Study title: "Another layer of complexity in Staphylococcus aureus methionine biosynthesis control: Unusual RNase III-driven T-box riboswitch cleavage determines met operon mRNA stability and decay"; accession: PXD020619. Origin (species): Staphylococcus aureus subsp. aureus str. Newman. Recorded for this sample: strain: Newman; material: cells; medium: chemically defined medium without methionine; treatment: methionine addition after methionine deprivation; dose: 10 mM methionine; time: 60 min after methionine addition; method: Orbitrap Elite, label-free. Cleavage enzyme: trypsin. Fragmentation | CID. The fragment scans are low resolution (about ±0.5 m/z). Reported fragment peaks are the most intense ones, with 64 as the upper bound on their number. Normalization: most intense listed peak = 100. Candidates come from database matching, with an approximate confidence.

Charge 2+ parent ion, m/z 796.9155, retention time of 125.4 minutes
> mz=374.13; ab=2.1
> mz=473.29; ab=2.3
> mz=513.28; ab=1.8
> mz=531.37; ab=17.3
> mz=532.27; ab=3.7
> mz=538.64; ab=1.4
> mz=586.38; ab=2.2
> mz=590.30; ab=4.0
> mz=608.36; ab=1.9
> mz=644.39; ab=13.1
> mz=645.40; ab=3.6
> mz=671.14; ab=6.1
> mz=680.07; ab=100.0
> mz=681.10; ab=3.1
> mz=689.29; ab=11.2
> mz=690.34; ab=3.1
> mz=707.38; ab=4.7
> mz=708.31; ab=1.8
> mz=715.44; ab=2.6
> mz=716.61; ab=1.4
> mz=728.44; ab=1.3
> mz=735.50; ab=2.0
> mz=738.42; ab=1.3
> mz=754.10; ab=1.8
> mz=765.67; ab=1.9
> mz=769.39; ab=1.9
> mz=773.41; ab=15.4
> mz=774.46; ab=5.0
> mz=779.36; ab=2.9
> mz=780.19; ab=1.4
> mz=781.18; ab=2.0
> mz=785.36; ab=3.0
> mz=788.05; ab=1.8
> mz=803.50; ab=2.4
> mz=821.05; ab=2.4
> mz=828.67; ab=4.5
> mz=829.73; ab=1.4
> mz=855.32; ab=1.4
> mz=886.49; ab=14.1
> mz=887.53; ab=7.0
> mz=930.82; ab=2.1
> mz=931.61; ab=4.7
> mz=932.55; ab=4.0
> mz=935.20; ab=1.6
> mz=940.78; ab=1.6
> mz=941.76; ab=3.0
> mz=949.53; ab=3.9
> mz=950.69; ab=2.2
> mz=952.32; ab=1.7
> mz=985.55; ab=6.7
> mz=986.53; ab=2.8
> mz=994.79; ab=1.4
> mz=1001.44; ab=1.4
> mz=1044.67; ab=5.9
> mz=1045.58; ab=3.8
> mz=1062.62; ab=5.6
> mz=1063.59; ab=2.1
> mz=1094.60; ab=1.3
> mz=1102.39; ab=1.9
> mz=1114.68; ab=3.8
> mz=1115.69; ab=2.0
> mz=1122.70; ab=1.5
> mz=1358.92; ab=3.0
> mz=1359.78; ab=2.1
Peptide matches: {"SFPFEVIELPEGTK": "firm, 99%"}
Mods: none | Precursor mass error: +1.9 ppm | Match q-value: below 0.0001 | Protein: Uncharacterized protein (NWMN_0850, A0A0H3KFD6) | Protein's organism: Staphylococcus aureus | Precursor neutral mass: 1591.816 Da
Ions assigned: {"531.37": "y5", "532.27": "y5 isotope", "590.30": "b5-H2O", "644.39": "y6", "645.40": "y6 isotope", "680.07": "y12++", "689.29": "b6-H2O", "707.38": "b6", "708.31": "b6 isotope", "773.41": "y7", "774.46": "y7 isotope", "886.49": "y8", "887.53": "y8 isotope", "931.61": "b8-H2O", "949.53": "b8", "950.69": "b8 isotope", "985.55": "y9", "986.53": "y9 isotope", "1044.67": "b9-H2O", "1062.62": "b9", "1063.59": "b9 isotope", "1114.68": "y10", "1115.69": "y10 isotope"}